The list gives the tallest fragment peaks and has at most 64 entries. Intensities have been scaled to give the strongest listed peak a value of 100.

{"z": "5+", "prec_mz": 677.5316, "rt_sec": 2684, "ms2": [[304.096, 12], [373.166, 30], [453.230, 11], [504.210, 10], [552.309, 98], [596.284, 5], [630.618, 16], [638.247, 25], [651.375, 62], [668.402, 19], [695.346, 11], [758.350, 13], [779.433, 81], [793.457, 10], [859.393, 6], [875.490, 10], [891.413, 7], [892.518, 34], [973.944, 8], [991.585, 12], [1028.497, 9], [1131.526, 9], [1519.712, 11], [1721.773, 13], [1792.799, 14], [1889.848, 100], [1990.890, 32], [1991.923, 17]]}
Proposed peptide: VPLGANVQIVMGDVTPASDLHHPFHLHGYDF (prob. 90%)
Error: -10.1 ppm | Explained intensity: 81% | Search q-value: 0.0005 | Neutral mass: 3382.622 Da | Residues whose order the peaks leave open: V1-N6, G12-V14, S18-D19, L20-L26, H27-F31
Assigned peaks: internal-MGD at 304.096 | internal-GDVT at 373.166 | b(6) at 552.309 | y(16)^3 at 630.618 | y(5) at 638.247 | b(7) at 651.375 | b(8) at 779.433 | b(9)-NH3 at 875.490 | b(9) at 892.518 | b(10) at 991.585 | y(20)^2 at 1131.526 | y(12) at 1519.712 | y(14) at 1721.773 | y(15) at 1792.799 | y(16) at 1889.848 | y(17) at 1990.890

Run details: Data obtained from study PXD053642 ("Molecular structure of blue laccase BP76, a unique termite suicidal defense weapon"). The biological material was derived from Neocapritermes taracua. The sample: material: purified blue laccase BP76 protein; extract: LysC and trypsin digest. The protein sample was treated with trypsin for digestion. Data acquired on timsTOF SCP.